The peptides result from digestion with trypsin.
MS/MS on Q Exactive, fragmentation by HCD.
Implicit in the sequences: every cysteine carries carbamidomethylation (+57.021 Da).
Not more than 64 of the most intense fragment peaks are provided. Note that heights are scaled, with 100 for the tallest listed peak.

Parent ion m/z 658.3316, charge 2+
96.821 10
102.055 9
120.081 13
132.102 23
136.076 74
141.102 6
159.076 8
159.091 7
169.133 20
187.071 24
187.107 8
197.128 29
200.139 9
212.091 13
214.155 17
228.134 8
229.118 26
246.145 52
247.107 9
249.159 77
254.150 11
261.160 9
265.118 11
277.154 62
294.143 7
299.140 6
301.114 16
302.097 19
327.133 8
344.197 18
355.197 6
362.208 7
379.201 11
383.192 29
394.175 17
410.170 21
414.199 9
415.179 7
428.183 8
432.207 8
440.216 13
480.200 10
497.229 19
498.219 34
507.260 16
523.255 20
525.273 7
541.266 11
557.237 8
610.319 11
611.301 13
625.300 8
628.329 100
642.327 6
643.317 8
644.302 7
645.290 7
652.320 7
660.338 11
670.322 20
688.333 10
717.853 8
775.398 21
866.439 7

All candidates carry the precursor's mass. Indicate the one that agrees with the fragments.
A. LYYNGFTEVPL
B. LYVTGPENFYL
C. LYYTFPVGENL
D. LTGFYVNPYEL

The answer is C, LYYTFPVGENL.

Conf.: 99%
Identified fragments: 102.055 imm. E, 120.081 imm. F, 132.102 y1, 136.076 imm. Y, 159.076 int(GE-CO), 169.133 int(PV-CO), 187.071 int(GE), 197.128 int(PV), 228.134 y2-H2O, 229.118 y2-NH3, 246.145 y2, 247.107 int(YT-H2O), 249.159 a2, 254.150 int(PVG), 265.118 int(YT), 277.154 b2, 299.140 int(YY-CO), 301.114 int(GEN), 327.133 int(YY), 344.197 int(FPV), 383.192 int(PVGE), 410.170 int(YYT-H2O), 414.199 y4-H2O, 415.179 y4-NH3, 428.183 int(YYT), 432.207 y4, 440.216 b3, 523.255 b4-H2O, 541.266 b4, 610.319 y6-H2O, 611.301 y6-NH3, 628.329 y6, 660.338 a5, 670.322 b5-H2O, 688.333 b5, 775.398 y7, 866.439 b7-H2O